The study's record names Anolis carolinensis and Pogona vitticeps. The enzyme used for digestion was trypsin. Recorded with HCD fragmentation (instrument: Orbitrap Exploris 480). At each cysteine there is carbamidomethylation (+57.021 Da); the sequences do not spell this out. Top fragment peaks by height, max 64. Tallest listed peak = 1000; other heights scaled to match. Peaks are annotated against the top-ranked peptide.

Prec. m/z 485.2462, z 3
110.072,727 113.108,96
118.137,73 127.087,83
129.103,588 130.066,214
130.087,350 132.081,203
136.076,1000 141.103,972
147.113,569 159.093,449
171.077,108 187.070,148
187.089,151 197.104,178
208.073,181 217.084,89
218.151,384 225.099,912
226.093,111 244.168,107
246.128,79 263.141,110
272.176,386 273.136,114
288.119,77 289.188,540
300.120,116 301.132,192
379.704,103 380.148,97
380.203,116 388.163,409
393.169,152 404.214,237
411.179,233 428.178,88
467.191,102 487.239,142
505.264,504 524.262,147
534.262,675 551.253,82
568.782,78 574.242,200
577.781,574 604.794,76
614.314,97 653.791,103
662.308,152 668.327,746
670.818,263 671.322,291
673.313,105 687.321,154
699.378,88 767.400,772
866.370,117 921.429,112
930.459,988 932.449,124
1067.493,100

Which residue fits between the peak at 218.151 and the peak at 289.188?
Delta = 71.037; match: alanine (A) (residue mass 71.037).

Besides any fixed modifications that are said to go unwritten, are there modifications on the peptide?
Negative.

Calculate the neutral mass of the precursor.
Multiplying (m/z − 1.00728) by 3 gives a neutral mass of 1452.717 Da.

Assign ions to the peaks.
m/z 110.07: imm H
m/z 129.10: y1-H2O
m/z 130.09: y1-NH3
m/z 136.08: imm Y
m/z 147.11: y1
m/z 159.09: imm W
m/z 197.10: int SH-CO
m/z 217.08: int TD
m/z 218.15: y2
m/z 225.10: int SH
m/z 263.14: int YV
m/z 272.18: a2
m/z 273.14: int HY-CO
m/z 288.12: int TDA
m/z 289.19: y3
m/z 301.13: int HY
m/z 380.15: int YTD
m/z 388.16: int SHY
m/z 393.17: int WSH-H2O
m/z 404.21: y4
m/z 411.18: int WSH
m/z 505.26: y5
m/z 524.26: b4
m/z 534.26: y9^2+
m/z 574.24: int WSHY
m/z 577.78: y10^2+
m/z 662.31: y11-NH3^2+
m/z 668.33: y6
m/z 670.82: y11^2+
m/z 671.32: y11^2+ isotope
m/z 687.32: b5
m/z 767.40: y7
m/z 930.46: y8

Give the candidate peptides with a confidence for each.
LWSHYVYTDAAK
Probability: 99%
Could also be: none

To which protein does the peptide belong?
Nebulin isoform X1 (NEB, A0ABM5F1Q5, Pogona vitticeps), residues 5603 to 5614.

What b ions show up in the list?
b4 and b5.

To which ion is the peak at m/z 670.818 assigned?
The annotation at m/z 670.818 is y11^2+, which stands for the last 11 residues (WSHYVYTDAAK), charge 2+.